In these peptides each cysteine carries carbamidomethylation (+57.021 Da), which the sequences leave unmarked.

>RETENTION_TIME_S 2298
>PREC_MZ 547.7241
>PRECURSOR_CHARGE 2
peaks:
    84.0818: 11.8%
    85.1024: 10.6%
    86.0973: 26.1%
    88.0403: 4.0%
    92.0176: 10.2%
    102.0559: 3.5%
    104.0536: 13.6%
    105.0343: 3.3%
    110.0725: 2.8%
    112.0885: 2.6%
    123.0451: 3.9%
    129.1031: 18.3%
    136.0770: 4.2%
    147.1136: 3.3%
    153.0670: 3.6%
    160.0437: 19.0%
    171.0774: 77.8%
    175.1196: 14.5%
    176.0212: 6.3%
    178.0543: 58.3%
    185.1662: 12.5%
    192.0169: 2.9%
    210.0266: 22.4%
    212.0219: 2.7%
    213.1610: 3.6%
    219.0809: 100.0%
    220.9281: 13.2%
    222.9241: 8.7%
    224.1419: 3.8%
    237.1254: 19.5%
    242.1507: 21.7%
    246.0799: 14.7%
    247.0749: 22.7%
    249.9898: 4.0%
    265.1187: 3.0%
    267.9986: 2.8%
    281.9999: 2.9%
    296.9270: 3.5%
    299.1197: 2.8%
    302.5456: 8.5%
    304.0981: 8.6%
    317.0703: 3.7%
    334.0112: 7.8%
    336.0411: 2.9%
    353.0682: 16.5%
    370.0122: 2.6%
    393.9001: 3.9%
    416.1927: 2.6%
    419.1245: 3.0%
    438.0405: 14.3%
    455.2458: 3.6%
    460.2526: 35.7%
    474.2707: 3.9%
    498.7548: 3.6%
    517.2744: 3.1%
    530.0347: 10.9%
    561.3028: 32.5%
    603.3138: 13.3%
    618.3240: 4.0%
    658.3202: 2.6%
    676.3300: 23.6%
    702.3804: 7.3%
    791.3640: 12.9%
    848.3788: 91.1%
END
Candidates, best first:
1. DMGDDTPTSR [99%]
Mods: none; Chemical formula: C41H67N13O20S; Mass error: -0.9 ppm; Intensity explained: 41%; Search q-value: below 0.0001; Precursor neutral mass: 1093.434 Da; Order not shown by the fragments: D1-M2, P7-S9
Peaks accounted for: 175.1196 [y1+ +R], 460.2526 [y4+ +PTS], 561.3028 [y5+ +T], 676.3300 [y6+ +D], 791.3640 [y7+ +D], 848.3788 [y8+ +G], 247.0749 [b2+ +DM], 304.0981 [b3+ +G], 419.1245 [b4+ +D], 658.3202 [y6-H2O+], 88.0403 [a1+], 219.0809 [a2+], 104.0536 [imm M], 112.0885 [imm R-NH3]

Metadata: Protease for the digest: trypsin. The instrument was Q Exactive.